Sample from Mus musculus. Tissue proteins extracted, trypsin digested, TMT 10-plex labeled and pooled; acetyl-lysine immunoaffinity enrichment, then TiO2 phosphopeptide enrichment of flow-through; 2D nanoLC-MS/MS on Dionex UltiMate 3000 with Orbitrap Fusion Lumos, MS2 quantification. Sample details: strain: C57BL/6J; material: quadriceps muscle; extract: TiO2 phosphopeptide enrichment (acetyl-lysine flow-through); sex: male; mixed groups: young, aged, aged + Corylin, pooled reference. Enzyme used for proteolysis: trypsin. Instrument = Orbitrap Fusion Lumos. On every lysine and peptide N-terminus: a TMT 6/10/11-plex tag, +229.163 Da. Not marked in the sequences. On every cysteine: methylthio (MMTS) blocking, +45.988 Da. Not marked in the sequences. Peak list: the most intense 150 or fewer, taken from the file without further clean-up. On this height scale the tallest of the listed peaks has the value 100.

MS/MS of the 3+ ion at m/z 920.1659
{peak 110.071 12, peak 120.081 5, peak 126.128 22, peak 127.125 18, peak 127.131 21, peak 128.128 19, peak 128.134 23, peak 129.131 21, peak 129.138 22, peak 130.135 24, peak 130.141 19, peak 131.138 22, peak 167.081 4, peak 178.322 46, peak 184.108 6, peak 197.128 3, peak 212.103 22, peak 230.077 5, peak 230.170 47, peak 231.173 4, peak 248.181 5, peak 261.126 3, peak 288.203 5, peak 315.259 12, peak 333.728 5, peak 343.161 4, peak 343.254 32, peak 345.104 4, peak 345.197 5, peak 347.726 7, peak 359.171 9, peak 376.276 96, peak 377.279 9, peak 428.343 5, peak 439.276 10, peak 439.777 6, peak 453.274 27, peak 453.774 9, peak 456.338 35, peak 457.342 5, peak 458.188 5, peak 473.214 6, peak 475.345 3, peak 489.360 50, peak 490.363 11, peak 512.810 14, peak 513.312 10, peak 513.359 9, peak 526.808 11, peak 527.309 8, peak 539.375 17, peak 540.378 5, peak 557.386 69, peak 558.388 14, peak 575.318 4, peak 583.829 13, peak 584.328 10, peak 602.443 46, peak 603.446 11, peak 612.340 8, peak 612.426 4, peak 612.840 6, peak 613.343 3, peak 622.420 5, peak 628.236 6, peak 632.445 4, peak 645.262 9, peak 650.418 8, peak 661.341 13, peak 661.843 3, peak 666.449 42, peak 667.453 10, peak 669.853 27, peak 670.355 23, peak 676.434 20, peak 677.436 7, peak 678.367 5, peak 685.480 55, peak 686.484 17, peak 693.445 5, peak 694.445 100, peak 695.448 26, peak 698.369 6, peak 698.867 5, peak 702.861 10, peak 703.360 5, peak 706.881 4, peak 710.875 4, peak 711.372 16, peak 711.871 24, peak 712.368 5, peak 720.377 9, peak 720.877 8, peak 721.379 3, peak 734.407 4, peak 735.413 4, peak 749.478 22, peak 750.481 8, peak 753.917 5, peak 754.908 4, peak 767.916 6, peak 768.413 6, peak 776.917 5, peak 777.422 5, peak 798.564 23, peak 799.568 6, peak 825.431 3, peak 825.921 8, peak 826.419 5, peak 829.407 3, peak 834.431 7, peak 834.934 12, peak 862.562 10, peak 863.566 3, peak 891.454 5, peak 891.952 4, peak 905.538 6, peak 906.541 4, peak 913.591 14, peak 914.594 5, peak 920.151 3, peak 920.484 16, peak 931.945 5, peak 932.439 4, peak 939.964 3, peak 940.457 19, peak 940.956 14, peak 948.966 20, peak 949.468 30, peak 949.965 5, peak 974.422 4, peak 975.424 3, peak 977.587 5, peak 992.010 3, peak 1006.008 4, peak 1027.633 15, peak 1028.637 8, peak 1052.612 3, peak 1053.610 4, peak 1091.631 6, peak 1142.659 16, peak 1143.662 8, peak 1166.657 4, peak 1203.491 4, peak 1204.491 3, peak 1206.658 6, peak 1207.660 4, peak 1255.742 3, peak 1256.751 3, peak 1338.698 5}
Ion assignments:
694.445 b4
376.276 y1
557.386 b3
685.480 y4-CH4SO
489.360 y2
230.170 intact tag
602.443 y3
666.449 a4
456.338 b2
343.254 b1
949.468 b15 2+ isotope
669.853 b10 2+
453.274 b6 2+
695.448 b4 isotope
711.871 b11-NH3 2+
130.135 reporter ion
798.564 y5-CH4SO
670.355 b10 2+ isotope
128.134 reporter ion
126.128 reporter ion
131.138 reporter ion
129.138 reporter ion
749.478 y4
212.103 internal-PN
129.131 reporter ion
127.131 reporter ion
948.966 b15 2+
676.434 b4-H2O
128.128 reporter ion
940.457 b15-NH3 2+
130.141 reporter ion
127.125 reporter ion
539.375 b3-H2O
686.484 y4-CH4SO isotope
711.372 b11-H2O 2+
1142.659 y8-CH4SO
1027.633 y7-CH4SO
913.591 y6-CH4SO
940.956 b15-NH3 2+ isotope
558.388 b3 isotope
583.829 b8 2+
661.341 b10-NH3 2+
110.071 H immonium
834.934 b13 2+ isotope
315.259 a1
490.363 y2 isotope
526.808 b7 2+
603.446 y3 isotope
667.453 a4 isotope
584.328 b8 2+ isotope
862.562 y5
377.279 y1 isotope
359.171 internal-PNF
453.774 b6 2+ isotope
645.262 internal-PNFNGN(deam)
720.377 b11 2+
527.309 b7 2+ isotope
750.481 y4 isotope
1143.662 y8-CH4SO isotope
612.340 b9 2+
1028.637 y7-CH4SO isotope
720.877 b11 2+ isotope
825.921 b13-NH3 2+
834.431 b13 2+
347.726 b4 2+
677.436 b4-H2O isotope
905.538 b6
184.108 internal-PN-CO
612.840 b9 2+ isotope
1206.658 y8
473.214 internal-PNFN
768.413 y11 2+
1091.631 y7
799.568 y5-CH4SO isotope
767.916 b12-H2O 2+
891.454 b14 2+
977.587 y6
1338.698 b10
777.422 b12 2+ isotope
776.917 b12 2+
428.343 a2
230.077 internal-DN
458.188 internal-LDND
120.081 F immonium
540.378 b3-H2O isotope
949.965 b15 2+ 2nd isotope
457.342 b2 isotope
826.419 b13-NH3 2+ isotope
914.594 y6-CH4SO isotope
712.368 b11-NH3 2+ isotope
345.104 internal-DND
891.952 b14 2+ isotope
231.173 intact tag isotope
343.161 internal-LDN
1207.660 y8 isotope
575.318 b8-NH3 2+
1166.657 b8
1053.610 b7 isotope
906.541 b6 isotope
1255.742 y9-CH4SO
661.843 b10-NH3 2+ isotope
261.126 internal-IM(ox)
939.964 b15-H2O 2+
1256.751 y9-CH4SO isotope
1052.612 b7
721.379 b11 2+ 2nd isotope
825.431 b13-H2O 2+
863.566 y5 isotope
613.343 b9 2+ 2nd isotope
Top hit: IITHPNFNGN(deam)TLDNDIM(ox)LIK
Probability correct: 99%
Other contenders: none found
Calculated monoisotopic mass: 2757.4777 Da | Precursor mass error: -0.7 ppm | Bonds covered: 18 of 19 | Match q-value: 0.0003 | Source protein: Trypsin (P00761) | Position in protein: 78-97 | Species: Sus scrofa | Observed mass: 2757.476 Da | Order not fixed by the main ion series: P5-N6